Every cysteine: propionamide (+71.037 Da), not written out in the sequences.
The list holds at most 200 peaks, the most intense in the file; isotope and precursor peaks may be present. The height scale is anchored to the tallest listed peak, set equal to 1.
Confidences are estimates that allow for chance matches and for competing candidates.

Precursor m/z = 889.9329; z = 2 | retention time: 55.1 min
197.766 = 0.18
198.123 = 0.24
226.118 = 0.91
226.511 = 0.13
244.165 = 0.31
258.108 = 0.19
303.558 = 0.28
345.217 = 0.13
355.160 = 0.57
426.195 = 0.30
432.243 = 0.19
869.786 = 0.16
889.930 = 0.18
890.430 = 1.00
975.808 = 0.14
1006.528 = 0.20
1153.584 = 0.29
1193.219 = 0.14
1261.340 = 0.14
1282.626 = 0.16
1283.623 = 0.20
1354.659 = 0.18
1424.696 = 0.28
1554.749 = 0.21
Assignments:
244.165  y2
345.217  y3
432.243  y4
1006.528  y9
1153.584  y10
1282.626  y11
1424.696  y13
226.118  b2
355.160  b3
426.195  b4
198.123  a2
889.930  p^2
258.108  int(QE)
1283.623  y11 iso1
Rank 1: PQEAAEFQAEFVSTPK
Estimated probability: 0.99
Molecular formula: C80H119N19O27; Monoisotopic mass: 1777.8523 Da; Matched intensity: 62%; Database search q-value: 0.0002; Protein match: Glyoxylate reductase/hydroxypyruvate reductase (GRHPR, F1MB84); Protein's organism: Bos taurus

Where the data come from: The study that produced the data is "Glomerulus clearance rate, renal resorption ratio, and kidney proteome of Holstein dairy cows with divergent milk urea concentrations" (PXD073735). Sample species: Bos taurus. Conditions of this sample: strain: German Holstein; material: kidney cortex and medulla; medium: total mixed ration, 15% crude protein. The peptides come from proteins digested with trypsin. Instrument | Q Exactive HF.